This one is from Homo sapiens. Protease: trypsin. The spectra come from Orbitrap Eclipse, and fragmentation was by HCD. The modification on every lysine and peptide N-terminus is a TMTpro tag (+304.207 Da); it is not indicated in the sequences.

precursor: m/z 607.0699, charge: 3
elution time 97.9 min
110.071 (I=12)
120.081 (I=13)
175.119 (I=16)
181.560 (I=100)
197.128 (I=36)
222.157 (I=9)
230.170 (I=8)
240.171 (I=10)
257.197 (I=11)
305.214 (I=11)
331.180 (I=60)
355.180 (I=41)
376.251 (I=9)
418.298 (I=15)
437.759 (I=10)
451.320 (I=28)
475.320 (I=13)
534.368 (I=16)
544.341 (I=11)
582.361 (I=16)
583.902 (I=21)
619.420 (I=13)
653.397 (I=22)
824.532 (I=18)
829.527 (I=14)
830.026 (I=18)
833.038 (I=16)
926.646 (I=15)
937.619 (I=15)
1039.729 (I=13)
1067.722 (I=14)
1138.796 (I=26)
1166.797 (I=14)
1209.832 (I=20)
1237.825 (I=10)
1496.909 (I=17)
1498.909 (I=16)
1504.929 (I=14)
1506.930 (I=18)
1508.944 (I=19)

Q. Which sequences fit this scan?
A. LRPLGLLVAMK
ID confidence: almost certain, 99%

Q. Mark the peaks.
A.
451.32,y1
582.36,y2
653.40,y3
418.30,b1
1067.72,b7
534.37,b7²⁺
1166.80,b8
583.90,b8²⁺
1237.83,b9
619.42,b9²⁺
824.53,b5-NH3
937.62,b6-NH3
1039.73,a7
1138.80,a8
1209.83,a9
305.21,tag ion

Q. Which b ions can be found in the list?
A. b1, b7, b8 and b9.

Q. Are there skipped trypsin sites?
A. Missed cleavages: none.

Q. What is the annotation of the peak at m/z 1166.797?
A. Ion: b8. m/z: 1166.797. Corresponds to the first 8 residues (LRPLGLLV), charge 1+.